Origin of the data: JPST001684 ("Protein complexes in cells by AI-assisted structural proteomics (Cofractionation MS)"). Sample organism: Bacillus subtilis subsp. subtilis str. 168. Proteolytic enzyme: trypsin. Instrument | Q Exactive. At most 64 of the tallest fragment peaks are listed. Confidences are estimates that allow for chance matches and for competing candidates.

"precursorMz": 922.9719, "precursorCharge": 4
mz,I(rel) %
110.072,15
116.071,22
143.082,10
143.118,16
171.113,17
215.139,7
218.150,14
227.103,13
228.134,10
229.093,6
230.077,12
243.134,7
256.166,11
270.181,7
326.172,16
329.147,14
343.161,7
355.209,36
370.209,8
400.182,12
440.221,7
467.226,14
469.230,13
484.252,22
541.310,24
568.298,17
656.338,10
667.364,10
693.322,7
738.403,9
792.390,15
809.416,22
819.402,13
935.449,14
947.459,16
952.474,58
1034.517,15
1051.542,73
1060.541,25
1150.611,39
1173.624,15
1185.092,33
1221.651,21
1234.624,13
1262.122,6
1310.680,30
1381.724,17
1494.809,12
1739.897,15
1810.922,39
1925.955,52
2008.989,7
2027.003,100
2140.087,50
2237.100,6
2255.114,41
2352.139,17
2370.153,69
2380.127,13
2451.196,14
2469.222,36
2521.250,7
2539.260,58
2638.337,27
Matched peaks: none made
Ranked matches: none found
Observed mass: 3687.858 Da